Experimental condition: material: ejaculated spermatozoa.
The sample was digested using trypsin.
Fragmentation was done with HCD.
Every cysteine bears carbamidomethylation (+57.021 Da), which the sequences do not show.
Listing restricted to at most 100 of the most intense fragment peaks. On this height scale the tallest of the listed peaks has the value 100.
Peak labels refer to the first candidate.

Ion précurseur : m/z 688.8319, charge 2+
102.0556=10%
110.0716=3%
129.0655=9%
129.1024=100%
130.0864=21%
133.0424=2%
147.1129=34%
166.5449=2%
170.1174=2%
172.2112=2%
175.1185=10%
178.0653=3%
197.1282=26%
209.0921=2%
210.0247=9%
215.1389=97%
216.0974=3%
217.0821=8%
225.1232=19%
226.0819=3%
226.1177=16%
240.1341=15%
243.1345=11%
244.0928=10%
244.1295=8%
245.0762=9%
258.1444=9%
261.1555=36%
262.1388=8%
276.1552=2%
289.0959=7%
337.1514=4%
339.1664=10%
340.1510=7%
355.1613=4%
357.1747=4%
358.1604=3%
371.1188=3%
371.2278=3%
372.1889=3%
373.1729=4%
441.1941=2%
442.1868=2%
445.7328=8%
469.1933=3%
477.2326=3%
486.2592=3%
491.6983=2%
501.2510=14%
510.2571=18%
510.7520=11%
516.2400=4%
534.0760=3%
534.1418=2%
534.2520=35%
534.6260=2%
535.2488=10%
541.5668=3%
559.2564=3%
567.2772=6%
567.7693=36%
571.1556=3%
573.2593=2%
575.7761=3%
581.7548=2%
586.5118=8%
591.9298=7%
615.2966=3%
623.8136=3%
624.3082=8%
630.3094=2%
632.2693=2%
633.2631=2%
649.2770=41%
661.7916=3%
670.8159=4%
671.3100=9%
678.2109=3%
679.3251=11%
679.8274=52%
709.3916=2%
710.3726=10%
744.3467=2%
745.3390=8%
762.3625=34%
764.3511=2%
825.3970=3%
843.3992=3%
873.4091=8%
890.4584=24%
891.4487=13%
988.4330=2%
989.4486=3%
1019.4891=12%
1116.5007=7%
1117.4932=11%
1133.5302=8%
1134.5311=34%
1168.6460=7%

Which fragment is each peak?
147.1129,y1+
261.1555,y2+
477.2326,y4+
534.2520,y5+
649.2770,y6+
762.3625,y7+
890.4584,y8+
445.7328,y8++
1019.4891,y9+
510.2571,y9++
1134.5311,y10+
567.7693,y10++
624.3082,y11++
243.1345,b2+
358.1604,b3+
615.2966,b5+
843.3992,b7+
1116.5007,b10+
129.1024,y1-H2O+
130.0864,y1-NH3+
244.1295,y2-NH3+
372.1889,y3-H2O+
373.1729,y3-NH3+
516.2400,y5-H2O+
744.3467,y7-H2O+
745.3390,y7-NH3+
501.2510,y9-H2O++
1117.4932,y10-NH3+
559.2564,y10-NH3++
225.1232,b2-H2O+
340.1510,b3-H2O+
469.1933,b4-H2O+
710.3726,b6-H2O+
825.3970,b7-H2O+
102.0556,a1+
215.1389,a2+
679.8274,parent-H2O++
216.0974,int EN-CO
217.0821,int SE
226.0819,int EN-H2O
240.1341,int EK-H2O
244.0928,int EN
245.0762,int N(deam)E
258.1444,int EK
371.2278,int EKI
486.2592,int IN(deam)EK

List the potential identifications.
EIN(deam)EKIDGSENK - firm, 99%

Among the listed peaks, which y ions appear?
y1, y2, y4, y5, y6, y7, y8, y9, y10 and y11.

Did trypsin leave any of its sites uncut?
Yes: after K5 (1 in all).